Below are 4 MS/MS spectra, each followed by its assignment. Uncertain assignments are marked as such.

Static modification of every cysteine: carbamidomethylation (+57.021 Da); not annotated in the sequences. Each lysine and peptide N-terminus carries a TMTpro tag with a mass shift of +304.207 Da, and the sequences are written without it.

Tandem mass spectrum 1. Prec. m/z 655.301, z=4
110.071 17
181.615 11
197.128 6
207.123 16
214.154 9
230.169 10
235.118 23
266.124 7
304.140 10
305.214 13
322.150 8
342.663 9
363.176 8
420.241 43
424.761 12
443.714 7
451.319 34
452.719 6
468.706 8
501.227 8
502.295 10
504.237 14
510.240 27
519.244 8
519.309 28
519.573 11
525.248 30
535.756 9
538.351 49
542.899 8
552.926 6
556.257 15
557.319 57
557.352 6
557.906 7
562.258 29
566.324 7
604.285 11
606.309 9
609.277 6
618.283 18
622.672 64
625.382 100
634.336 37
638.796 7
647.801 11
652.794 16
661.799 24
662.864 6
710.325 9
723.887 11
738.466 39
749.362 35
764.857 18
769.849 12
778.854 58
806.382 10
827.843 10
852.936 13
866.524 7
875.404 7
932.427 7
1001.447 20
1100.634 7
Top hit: DVDDGS[+79.9663]GS[+79.9663]PHSPHQLSSK (tentative, 45%) or DVDDGSGS[+79.9663]PHS[+79.9663]PHQLSSK (doubtful, 35%) or DVDDGS[+79.9663]GSPHS[+79.9663]PHQLSSK (doubtful, 20%)
These differ only in where the modification sits.
Interpreted peaks, assuming the first:
110.071	Imm-H
207.123	int PH-CO
235.118	int PH
266.124	int HQ
304.140	int PHS-H2O
305.214	whole tag
322.150	int PHS
363.176	int PHQ
420.241	b1
424.761	y5-H2O++
451.319	y1
502.295	y6++
519.309	b2
538.351	y2
625.382	y3
634.336	b3
662.864	y9++
738.466	y4
749.362	b4
806.382	b5
827.843	b13-H3PO4++
866.524	y5
875.404	b6-H3PO4
932.427	b7-H3PO4
1001.447	y16-H3PO4++
1100.634	y7

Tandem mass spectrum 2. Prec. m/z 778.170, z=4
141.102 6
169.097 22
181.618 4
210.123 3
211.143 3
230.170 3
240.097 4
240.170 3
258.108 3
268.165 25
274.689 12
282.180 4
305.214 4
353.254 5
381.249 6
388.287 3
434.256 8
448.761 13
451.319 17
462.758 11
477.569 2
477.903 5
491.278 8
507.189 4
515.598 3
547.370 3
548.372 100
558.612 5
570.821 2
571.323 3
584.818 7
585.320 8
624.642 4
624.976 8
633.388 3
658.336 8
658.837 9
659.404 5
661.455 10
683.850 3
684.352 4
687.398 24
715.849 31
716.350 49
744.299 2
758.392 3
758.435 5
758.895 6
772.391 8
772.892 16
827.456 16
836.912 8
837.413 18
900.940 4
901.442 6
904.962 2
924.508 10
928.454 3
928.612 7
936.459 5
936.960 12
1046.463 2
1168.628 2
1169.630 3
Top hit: EGPVAS[+79.9663]PPFM[+15.9949]DLEQAVLPAVIPK (confident, 99%)
Interpreted peaks:
268.165	int PVA
274.689	y2++
282.180	int LPA
305.214	whole tag
381.249	int AVLP
434.256	b1
451.319	y1
491.278	b2
507.189	int PFM[+15.9949]D
548.372	y2
659.404	a4
661.455	y3
687.398	b4
758.435	b5
827.456	b6-H3PO4
924.508	b7-H3PO4
928.612	y6
1168.628	b9-H3PO4
1169.630	b9-H3PO4 M+1

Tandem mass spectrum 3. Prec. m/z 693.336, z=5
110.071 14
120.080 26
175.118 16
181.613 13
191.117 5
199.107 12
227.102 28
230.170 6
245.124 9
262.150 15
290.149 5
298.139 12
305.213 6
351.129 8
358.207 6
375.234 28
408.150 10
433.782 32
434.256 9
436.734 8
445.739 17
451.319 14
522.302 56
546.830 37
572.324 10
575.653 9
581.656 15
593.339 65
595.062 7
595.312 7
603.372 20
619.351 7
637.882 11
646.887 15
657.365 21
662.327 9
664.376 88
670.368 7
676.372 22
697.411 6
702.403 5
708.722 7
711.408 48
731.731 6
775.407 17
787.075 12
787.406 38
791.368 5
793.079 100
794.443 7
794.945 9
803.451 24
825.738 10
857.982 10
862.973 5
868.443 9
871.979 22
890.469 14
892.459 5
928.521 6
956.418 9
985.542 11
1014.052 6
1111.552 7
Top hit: EKPELSEPSHLNGPS[+79.9663]S[+79.9663]DPEAAFLSR (confident, 99%)
Interpreted peaks:
110.071	Imm-H
120.080	Imm-F
175.118	y1
199.107	int PE-CO
227.102	int PE
245.124	y2-NH3
262.150	y2
290.149	int AAF
298.139	int PEA
305.213	whole tag
358.207	y3-NH3
375.234	y3
433.782	b2++
434.256	b1
436.734	y8-H2O++
445.739	y8++
522.302	y4
546.830	b4++
581.656	b10+++
593.339	y5
603.372	b5++
619.351	b11+++
637.882	b6-H2O++
646.887	b6++
657.365	b12+++
664.376	y6
676.372	b13+++
702.403	b7-H2O++
708.722	b14+++
711.408	b7++
775.407	y7-H2O
794.443	b9-H2O++
794.945	b9-H2O++ M+1
803.451	b9++
862.973	b10-H2O++
871.979	b10++
890.469	y8
928.521	b11++
985.542	b12++
1014.052	b13++

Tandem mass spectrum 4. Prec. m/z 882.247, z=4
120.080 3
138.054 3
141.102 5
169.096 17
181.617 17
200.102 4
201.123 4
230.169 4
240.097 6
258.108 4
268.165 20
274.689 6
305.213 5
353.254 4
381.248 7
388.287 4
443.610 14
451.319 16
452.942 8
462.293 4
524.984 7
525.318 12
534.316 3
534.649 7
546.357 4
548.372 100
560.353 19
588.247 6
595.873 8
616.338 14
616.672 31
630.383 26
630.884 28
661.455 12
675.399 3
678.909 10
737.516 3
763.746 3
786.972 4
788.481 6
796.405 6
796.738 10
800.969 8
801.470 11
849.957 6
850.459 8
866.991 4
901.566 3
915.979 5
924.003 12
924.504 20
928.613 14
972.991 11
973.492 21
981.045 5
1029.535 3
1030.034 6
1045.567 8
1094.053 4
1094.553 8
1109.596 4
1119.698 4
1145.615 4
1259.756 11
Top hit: KEGPVAS[+79.9663]PPFMDLEQAVLPAVIPK (confident, 99%)
Interpreted peaks:
120.080	Imm-F
141.102	int PA-CO
169.096	int PA
200.102	int QA
240.097	int EQ-H2O
258.108	int EQ
268.165	int PVA
274.689	y2++
305.213	whole tag
381.248	int AVLP
451.319	y1
462.293	b3++
548.372	y2
560.353	b5++
588.247	int PPFMD
595.873	b6++
630.383	b7-H3PO4++
630.884	b7-H3PO4++ M+1
661.455	y3
678.909	b8-H3PO4++
737.516	b1
800.969	b10-H3PO4++
801.470	b10-H3PO4++ M+1
849.957	b10++
850.459	b10++ M+1
924.003	b12-H3PO4++
924.504	b12-H3PO4++ M+1
928.613	y6
972.991	b12++
973.492	b12++ M+1
1029.535	b13++
1030.034	b13++ M+1
1094.053	b14++
1094.553	b14++ M+1
1119.698	b5
1259.756	b7-H3PO4

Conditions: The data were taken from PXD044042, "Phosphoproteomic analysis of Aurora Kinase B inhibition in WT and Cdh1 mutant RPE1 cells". Sample origin: Homo sapiens. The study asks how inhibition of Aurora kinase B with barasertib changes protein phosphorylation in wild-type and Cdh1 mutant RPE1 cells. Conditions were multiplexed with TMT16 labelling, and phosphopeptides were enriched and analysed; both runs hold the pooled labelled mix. Enzymatic digestion was performed using trypsin. Acquired on Orbitrap Eclipse with HCD.